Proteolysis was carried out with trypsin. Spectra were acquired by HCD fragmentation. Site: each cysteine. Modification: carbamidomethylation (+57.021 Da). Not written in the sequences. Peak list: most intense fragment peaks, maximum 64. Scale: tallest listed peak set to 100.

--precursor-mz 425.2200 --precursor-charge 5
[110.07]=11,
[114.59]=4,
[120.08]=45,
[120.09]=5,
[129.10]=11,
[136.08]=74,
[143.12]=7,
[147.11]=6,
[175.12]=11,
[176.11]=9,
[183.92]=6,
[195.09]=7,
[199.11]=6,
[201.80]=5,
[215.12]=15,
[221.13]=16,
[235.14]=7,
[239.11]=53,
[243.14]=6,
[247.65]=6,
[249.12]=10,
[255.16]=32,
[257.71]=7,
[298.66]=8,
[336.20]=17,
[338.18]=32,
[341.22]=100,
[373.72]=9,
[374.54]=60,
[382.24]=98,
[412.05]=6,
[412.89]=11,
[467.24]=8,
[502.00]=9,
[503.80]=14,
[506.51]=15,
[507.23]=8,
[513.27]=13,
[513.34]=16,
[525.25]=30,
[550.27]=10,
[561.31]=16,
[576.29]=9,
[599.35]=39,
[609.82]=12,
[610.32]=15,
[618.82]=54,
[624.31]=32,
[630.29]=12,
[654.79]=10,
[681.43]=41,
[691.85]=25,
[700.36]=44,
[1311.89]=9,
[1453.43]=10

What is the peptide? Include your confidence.
VTHTGQVYDDKDYRRIR [confident, 99%]

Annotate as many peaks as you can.
* 110.07 = H immonium
* 136.08 = Y immonium
* 175.12 = y1
* 239.11 = int(TH)
* 255.16 = y5^3+
* 336.20 = y7^3+
* 338.18 = b3
* 373.72 = y5-NH3^2+
* 374.54 = y8^3+
* 382.24 = y5^2+
* 412.89 = y9^3+
* 467.24 = y10^3+
* 503.80 = y7^2+
* 561.31 = y8^2+
* 609.82 = y9-H2O^2+
* 610.32 = y9-NH3^2+
* 618.82 = y9^2+
* 624.31 = b6
* 691.85 = y10-NH3^2+
* 700.36 = y10^2+

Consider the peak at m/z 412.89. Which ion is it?
The peak at m/z 412.89 belongs to y9^3+, i.e. the last 9 residues (DDKDYRRIR), charge 3+.

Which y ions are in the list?
y1, y5, y7, y8, y9 and y10.

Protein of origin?
NADH dehydrogenase [ubiquinone] iron-sulfur protein 6, mitochondrial (NDUFS6, O75380), residues 39 to 55.

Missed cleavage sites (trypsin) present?
Cleavage was missed after K11, R14 and R15, for a total of 3.